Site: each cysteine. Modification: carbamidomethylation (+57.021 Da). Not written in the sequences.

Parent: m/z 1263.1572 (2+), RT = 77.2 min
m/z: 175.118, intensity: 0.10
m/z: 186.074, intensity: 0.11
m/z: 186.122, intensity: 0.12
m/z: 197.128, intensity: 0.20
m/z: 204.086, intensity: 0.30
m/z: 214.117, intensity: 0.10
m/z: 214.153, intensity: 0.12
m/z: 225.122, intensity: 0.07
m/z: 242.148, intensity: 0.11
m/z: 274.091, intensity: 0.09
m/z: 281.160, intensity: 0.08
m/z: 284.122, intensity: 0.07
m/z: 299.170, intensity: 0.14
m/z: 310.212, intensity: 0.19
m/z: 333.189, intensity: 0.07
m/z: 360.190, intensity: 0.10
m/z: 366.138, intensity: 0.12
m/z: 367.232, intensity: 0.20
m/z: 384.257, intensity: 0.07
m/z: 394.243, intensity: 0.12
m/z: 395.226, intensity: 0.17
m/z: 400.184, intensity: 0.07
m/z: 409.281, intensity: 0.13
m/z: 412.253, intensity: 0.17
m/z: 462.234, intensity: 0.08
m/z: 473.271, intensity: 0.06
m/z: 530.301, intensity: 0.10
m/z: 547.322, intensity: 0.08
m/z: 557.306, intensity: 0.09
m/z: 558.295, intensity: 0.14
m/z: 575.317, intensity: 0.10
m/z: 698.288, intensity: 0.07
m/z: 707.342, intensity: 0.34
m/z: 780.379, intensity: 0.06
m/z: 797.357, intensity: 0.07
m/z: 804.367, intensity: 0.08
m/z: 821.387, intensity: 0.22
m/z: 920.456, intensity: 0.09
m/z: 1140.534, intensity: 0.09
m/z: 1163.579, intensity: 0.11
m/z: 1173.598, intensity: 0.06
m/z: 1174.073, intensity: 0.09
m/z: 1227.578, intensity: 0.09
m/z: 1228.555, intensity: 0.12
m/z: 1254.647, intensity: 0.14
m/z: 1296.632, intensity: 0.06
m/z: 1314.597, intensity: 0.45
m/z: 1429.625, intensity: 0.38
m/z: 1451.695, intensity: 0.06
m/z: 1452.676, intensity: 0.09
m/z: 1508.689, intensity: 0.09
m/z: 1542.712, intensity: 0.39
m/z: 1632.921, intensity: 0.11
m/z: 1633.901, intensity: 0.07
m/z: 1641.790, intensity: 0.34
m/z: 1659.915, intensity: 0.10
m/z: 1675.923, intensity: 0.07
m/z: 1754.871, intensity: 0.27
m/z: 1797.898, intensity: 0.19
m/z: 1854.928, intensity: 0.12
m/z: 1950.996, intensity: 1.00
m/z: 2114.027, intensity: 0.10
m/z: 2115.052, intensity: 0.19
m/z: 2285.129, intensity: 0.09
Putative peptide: QIGLYPVLVIDSSGYVNPNYTGR (very high)
Modifications: none
Monoisotopic mass: 2524.2962 Da
Intensity explained: 68%
Bonds covered: 16 of 22
Species: Homo sapiens
Order not fixed by the main ion series: Q1-I2, P6-V7, G14-Y15, P18-Y20, T21-G22
Explained peaks:
m/z: 175.118, intensity: 0.10, annotation: y1
m/z: 186.074, intensity: 0.11, annotation: ?
m/z: 186.122, intensity: 0.12, annotation: internal VN-28
m/z: 197.128, intensity: 0.20, annotation: internal PV
m/z: 204.086, intensity: 0.30, annotation: ?
m/z: 214.117, intensity: 0.10, annotation: internal VN
m/z: 214.153, intensity: 0.12, annotation: a2
m/z: 225.122, intensity: 0.07, annotation: b2-17
m/z: 242.148, intensity: 0.11, annotation: b2
m/z: 274.091, intensity: 0.09, annotation: ?
m/z: 281.160, intensity: 0.08, annotation: b3-18
m/z: 284.122, intensity: 0.07, annotation: ?
m/z: 299.170, intensity: 0.14, annotation: b3
m/z: 310.212, intensity: 0.19, annotation: internal PVL
m/z: 333.189, intensity: 0.07, annotation: y3
m/z: 360.190, intensity: 0.10, annotation: internal YPV
m/z: 366.138, intensity: 0.12, annotation: ?
m/z: 367.232, intensity: 0.20, annotation: ?
m/z: 384.257, intensity: 0.07, annotation: a4
m/z: 394.243, intensity: 0.12, annotation: b4-18
m/z: 395.226, intensity: 0.17, annotation: b4-17
m/z: 400.184, intensity: 0.07, annotation: ?
m/z: 409.281, intensity: 0.13, annotation: internal PVLV
m/z: 412.253, intensity: 0.17, annotation: b4
m/z: 462.234, intensity: 0.08, annotation: ?
m/z: 473.271, intensity: 0.06, annotation: internal LYPV
m/z: 530.301, intensity: 0.10, annotation: ?
m/z: 547.322, intensity: 0.08, annotation: a5
m/z: 557.306, intensity: 0.09, annotation: b5-18
m/z: 558.295, intensity: 0.14, annotation: b5-17
m/z: 575.317, intensity: 0.10, annotation: b5
m/z: 698.288, intensity: 0.07, annotation: ?
m/z: 707.342, intensity: 0.34, annotation: y6
m/z: 780.379, intensity: 0.06, annotation: ?
m/z: 797.357, intensity: 0.07, annotation: ?
m/z: 804.367, intensity: 0.08, annotation: y7-17
m/z: 821.387, intensity: 0.22, annotation: y7
m/z: 920.456, intensity: 0.09, annotation: y8
m/z: 1140.534, intensity: 0.09, annotation: y10
m/z: 1163.579, intensity: 0.11, annotation: ?
m/z: 1173.598, intensity: 0.06, annotation: ?
m/z: 1174.073, intensity: 0.09, annotation: ?
m/z: 1227.578, intensity: 0.09, annotation: y11
m/z: 1228.555, intensity: 0.12, annotation: ?
m/z: 1254.647, intensity: 0.14, annotation: parent-17^2
m/z: 1296.632, intensity: 0.06, annotation: ?
m/z: 1314.597, intensity: 0.45, annotation: y12
m/z: 1429.625, intensity: 0.38, annotation: y13
m/z: 1451.695, intensity: 0.06, annotation: ?
m/z: 1452.676, intensity: 0.09, annotation: ?
m/z: 1508.689, intensity: 0.09, annotation: ?
m/z: 1542.712, intensity: 0.39, annotation: y14
m/z: 1632.921, intensity: 0.11, annotation: ?
m/z: 1633.901, intensity: 0.07, annotation: ?
m/z: 1641.790, intensity: 0.34, annotation: y15
m/z: 1659.915, intensity: 0.10, annotation: ?
m/z: 1675.923, intensity: 0.07, annotation: ?
m/z: 1754.871, intensity: 0.27, annotation: y16
m/z: 1797.898, intensity: 0.19, annotation: ?
m/z: 1854.928, intensity: 0.12, annotation: ?
m/z: 1950.996, intensity: 1.00, annotation: y18
m/z: 2114.027, intensity: 0.10, annotation: y19
m/z: 2115.052, intensity: 0.19, annotation: ?
m/z: 2285.129, intensity: 0.09, annotation: ?

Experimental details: The sample was prepared from Homo sapiens. Saliva from people presenting with symptoms suggestive of tuberculosis was profiled by label-free shotgun proteomics to find candidate diagnostic protein biomarkers. Eleven confirmed TB cases were age-matched with eleven patients with other respiratory diseases, and pooled TB and non-TB samples were also run. Conditions of this sample: material: saliva. The digest was prepared with trypsin. Spectra were recorded on Q Exactive using HCD fragmentation.